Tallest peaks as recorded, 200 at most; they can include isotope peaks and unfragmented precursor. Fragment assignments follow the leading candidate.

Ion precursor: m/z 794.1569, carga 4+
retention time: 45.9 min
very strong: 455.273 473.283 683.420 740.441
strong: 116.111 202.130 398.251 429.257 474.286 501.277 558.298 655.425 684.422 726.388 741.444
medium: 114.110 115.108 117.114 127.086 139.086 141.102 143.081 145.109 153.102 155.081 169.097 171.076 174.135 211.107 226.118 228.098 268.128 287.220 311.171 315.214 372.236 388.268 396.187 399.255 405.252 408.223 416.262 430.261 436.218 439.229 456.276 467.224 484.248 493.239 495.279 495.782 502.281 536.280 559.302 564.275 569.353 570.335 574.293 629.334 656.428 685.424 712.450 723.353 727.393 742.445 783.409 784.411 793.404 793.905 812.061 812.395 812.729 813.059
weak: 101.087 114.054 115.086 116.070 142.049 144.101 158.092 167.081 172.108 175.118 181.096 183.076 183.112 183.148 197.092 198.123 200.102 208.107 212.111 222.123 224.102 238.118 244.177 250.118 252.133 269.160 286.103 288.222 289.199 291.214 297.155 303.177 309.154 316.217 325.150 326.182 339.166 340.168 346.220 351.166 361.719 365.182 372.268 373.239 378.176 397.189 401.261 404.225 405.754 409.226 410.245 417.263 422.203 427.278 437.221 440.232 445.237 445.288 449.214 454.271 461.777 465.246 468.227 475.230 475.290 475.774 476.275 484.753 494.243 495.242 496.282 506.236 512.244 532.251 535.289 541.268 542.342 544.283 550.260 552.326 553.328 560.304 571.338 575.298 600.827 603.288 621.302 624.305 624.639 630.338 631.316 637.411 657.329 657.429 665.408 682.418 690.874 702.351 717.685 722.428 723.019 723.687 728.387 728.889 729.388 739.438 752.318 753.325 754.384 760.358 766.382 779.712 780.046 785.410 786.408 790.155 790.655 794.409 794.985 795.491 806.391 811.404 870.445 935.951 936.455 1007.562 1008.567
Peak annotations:
175.118 y(1)
303.177 y(3)
404.225 y(4)
501.277 y(5)
558.298 y(6)
629.334 y(7)
726.388 y(8)
783.409 y(9)
870.445 y(10)
564.275 y(13)(2+)
935.951 y(19)(2+)
624.305 y(19)(3+)
723.019 y(23)(3+)
779.712 y(25)(3+)
812.061 y(26)(3+)
202.130 b(1)
315.214 b(2)
416.262 b(3)
473.283 b(4)
570.335 b(5)
683.420 b(6)
740.441 b(7)
1007.562 b(10)
158.092 y(1)-NH3
484.248 y(5)-NH3
541.268 y(6)-NH3
766.382 y(9)-NH3
512.244 y(12)-NH3(2+)
398.251 b(3)-H2O
455.273 b(4)-H2O
552.326 b(5)-H2O
665.408 b(6)-H2O
722.428 b(7)-H2O
174.135 a(1)
287.220 a(2)
388.268 a(3)
445.288 a(4)
542.342 a(5)
655.425 a(6)
712.450 a(7)
127.086 internal GP-CO
141.102 internal PA-CO
143.081 internal P(ox)G-CO
155.081 internal GP
169.097 internal PA
171.076 internal P(ox)G
183.112 internal PP(ox)-CO
200.102 internal AGA
211.107 internal PP(ox)
226.118 internal GPA
268.128 internal GPP(ox)
286.103 internal P(ox)GD
297.155 internal PAGA
325.150 internal GPP(ox)G
339.166 internal P(ox)GPA
365.182 internal PP(ox)GP
396.187 internal P(ox)GPAG
436.218 internal PP(ox)GPA
467.224 internal P(ox)GPAGA
493.239 internal PP(ox)GPAG
535.289 internal PIGPP(ox)G
574.293 internal DK(itraq4)GE
145.109 intact tag
114.110 reporter
115.108 reporter
116.111 reporter
117.114 reporter
212.111 internal PP(ox) M+1
288.222 a(2) M+1
316.217 b(2) M+1
340.168 internal P(ox)GPA M+1
397.189 internal P(ox)GPAG M+1
399.255 b(3)-H2O M+1
417.263 b(3) M+1
437.221 internal PP(ox)GPA M+1
456.276 b(4)-H2O M+1
468.227 internal P(ox)GPAGA M+1
474.286 b(4) M+1
475.290 b(4) M+2
494.243 internal PP(ox)GPAG M+1
495.242 internal PP(ox)GPAG M+2
502.281 y(5) M+1
553.328 b(5)-H2O M+1
559.302 y(6) M+1
560.304 y(6) M+2
571.338 b(5) M+1
575.298 internal DK(itraq4)GE M+1
624.639 y(19)(3+) M+1
630.338 y(7) M+1
656.428 a(6) M+1
657.429 a(6) M+2
684.422 b(6) M+1
685.424 b(6) M+2
727.393 y(8) M+1
741.444 b(7) M+1
742.445 b(7) M+2
780.046 y(25)(3+) M+1
784.411 y(9) M+1
785.410 y(9) M+2
786.408 y(9) M+3
936.455 y(19)(2+) M+1
1008.567 b(10) M+1
Candidate peptides:
1) (itraq4)-GLTGPIGPP(ox)GPAGAP(ox)GDK(itraq4)GESGP(ox)SGPAGPTGAR	0.65
Neutral mass: 3172.598 Da

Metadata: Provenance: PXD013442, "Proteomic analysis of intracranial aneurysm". The sample comes from Homo sapiens. Pooled tissue disrupted in liquid nitrogen, lysed in 0.5% SDS/100 mM TEAB, BCA assay; serum pooled and depleted with MARS-14 column; iTRAQ labelling; LC-MS/MS on LTQ Orbitrap. Experimental condition: material: brain vessel tissue; groups in itraq mix: control and three intracranial aneurysm subgroups (pooled). Proteins were subjected to digestion with trypsin. Measured on LTQ Orbitrap (HCD).